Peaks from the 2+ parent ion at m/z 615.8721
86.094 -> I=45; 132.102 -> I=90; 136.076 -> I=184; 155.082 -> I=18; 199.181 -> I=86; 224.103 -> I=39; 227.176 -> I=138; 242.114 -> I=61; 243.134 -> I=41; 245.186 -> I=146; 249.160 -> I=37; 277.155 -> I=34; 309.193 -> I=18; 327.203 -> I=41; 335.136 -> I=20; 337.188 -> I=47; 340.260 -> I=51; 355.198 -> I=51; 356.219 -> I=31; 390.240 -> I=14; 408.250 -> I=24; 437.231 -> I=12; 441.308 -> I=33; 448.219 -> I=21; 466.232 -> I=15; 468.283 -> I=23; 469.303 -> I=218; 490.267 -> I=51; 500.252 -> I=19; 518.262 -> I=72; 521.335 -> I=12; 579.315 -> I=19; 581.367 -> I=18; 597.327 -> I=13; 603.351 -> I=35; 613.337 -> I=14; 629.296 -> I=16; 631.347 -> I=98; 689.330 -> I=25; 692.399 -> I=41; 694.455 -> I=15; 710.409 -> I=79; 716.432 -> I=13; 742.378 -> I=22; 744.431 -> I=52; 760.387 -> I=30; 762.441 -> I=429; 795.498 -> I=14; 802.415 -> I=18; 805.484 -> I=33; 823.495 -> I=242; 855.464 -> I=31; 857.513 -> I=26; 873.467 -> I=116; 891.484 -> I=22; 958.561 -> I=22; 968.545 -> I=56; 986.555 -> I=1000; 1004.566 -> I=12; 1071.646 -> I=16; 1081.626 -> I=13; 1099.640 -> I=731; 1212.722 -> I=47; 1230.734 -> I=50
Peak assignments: y1+ +L (132.102) | y2+ +I (245.186) | y3+ +Y (408.250) | y4+ +L (521.335) | y7+ +PGS (762.441) | y8+ +E (891.484) | y9+ +L (1004.566) | b2+ +LL (227.176) | b3+ +L (340.260) | b4+ +E (469.303) | b7+ +PGS (710.409) | b8+ +L (823.495) | b9+ +Y (986.555) | b10+ +I (1099.640) | y3-H2O+ (390.240) | y7-H2O+ (744.431) | y8-H2O+ (873.467) | b7-H2O+ (692.399) | b8-H2O+ (805.484) | b9-H2O+ (968.545) | b10-H2O+ (1081.626) | a2+ (199.181) | a4+ (441.308) | a8+ (795.498) | a9+ (958.561) | a10+ (1071.646) | parent+ (1230.734) | internal-PG (155.082) | internal-PGS-H2O (224.103) | internal-PGS (242.114) | internal-LE (243.134) | internal-LY-CO (249.160) | internal-LY (277.155) | internal-PGSL (355.198) | internal-LLE (356.219) | internal-PGSLY (518.262) | internal-PGSLYI (631.347) | Y immonium (136.076)
Ranking:
- LLLEPGSLYIL	near certain
Modified residues: none | Molecular formula: C60H99N11O16 | Monoisotopic mass: 1229.7271 Da | Bond coverage: 7 of 10 | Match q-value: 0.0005 | Source protein: Alpha-ketoglutarate-dependent dioxygenase alkB homolog 7, mitochondrial (ALKBH7, Q9BT30) | Location: 157-167 | Protein's organism: Homo sapiens | Precursor neutral mass: 1229.730 Da | Stretches of unproven order: P5-S7

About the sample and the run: Source organism: Homo sapiens. Experimental condition: run type: fraction series; strain: SK-N-MC expressing HLA-A*02:01; material: cells; health: Ewing sarcoma; treatment: untreated; extract: HLA class I peptides (bb7.2 immunoprecipitation); fraction: 2. Data were acquired on peptides that had not been treated with a protease. The data come from Orbitrap Fusion.